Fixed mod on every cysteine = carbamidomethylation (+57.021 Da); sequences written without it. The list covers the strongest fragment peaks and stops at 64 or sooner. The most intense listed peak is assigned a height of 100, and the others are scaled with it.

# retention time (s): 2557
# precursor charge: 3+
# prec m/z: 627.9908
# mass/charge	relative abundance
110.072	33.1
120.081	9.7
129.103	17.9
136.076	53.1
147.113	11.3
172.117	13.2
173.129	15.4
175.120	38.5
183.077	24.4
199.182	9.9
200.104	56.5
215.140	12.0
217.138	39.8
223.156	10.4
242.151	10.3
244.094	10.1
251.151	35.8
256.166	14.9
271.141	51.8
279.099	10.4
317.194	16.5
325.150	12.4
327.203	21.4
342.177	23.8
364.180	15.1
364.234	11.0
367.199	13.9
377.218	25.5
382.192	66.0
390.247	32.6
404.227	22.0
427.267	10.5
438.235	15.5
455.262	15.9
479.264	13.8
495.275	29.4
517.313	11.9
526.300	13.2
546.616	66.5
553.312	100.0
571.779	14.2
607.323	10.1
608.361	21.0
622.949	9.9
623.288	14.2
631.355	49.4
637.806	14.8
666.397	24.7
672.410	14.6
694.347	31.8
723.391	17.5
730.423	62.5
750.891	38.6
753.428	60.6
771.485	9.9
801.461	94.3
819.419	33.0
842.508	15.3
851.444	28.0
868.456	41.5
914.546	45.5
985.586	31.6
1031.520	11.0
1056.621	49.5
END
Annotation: 175.120 is y1 +R; 390.247 is y3 +SK; 553.312 is y4 +Y; 666.397 is y5 +L; 753.428 is y6 +S; 377.218 is y6(2+); 868.456 is y7 +D; 1031.520 is y8 +Y; 637.806 is y10(2+) +DQ; 694.347 is y11(2+) +I; 750.891 is y12(2+) +L; 819.419 is y13(2+) +H; 546.616 is y13(3+); 382.192 is b3 +MLH; 495.275 is b4 +L; 608.361 is b5 +I; 723.391 is b6 +D; 851.444 is b7 +Q; 571.779 is y9-NH3(2+); 364.180 is b3-H2O; 217.138 is a2; 223.156 is LH-CO internal; 244.094 is DQ internal; 251.151 is LH internal; 279.099 is YD internal; 364.234 is LHL internal; 479.264 is HLID internal; 110.072 is imm H; 136.076 is imm Y
Candidate sequences:
#1 MLHLIDQYDSLYSKR: very strong, 99%
Modifications: none; Elemental formula: C84H132N22O25S; Precursor error: +2.7 ppm; Intensity explained: 53%; From protein: Volume-regulated anion channel subunit LRRC8E (LRRC8E, Q6NSJ5); Location: 366-380

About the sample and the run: Sample from Homo sapiens. Fragmentation was carried out by HCD.